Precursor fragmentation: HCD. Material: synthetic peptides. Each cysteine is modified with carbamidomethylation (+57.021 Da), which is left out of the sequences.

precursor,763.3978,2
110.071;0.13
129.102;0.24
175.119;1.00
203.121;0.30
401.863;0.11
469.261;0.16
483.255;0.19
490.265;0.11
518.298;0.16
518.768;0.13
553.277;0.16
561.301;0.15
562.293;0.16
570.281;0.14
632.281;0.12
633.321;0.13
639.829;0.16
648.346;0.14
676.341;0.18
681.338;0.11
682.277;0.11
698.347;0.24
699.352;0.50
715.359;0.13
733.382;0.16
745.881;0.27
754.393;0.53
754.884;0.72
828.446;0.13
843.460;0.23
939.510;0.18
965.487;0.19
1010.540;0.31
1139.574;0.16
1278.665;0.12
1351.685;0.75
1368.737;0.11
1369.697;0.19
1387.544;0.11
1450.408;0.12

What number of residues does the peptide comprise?
Residues: 13.

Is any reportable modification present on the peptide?
The answer is no.

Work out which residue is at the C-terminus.
Residue: arginine (R).

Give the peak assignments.
y1 175.119; b12 1351.685; precursor-NH3 2+ 754.884; precursor-H2O 2+ 754.393; y9 1010.540; a2 203.121; y6 698.347; b8 965.487; b8 2+ 483.255; b12 2+ 676.341; y8 939.510; b10 2+ 562.293; y11-NH3 2+ 639.829; b10-H2O 2+ 553.277; y10 1139.574; y5 561.301; b5-NH3 570.281; y11 2+ 648.346; b7 828.446; imm(H) 110.071; b6 715.359; b9 2+ 518.768; y11-NH3 1278.665; y4 490.265; y6-NH3 681.338

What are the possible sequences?
MVREAQLHASLDR
Estimated confidence: firm

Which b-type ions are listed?
b6, b7, b8, b9, b10 and b12.

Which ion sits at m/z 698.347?
That peak, m/z 698.347, is y6: the last 6 residues (HASLDR), charge 1+.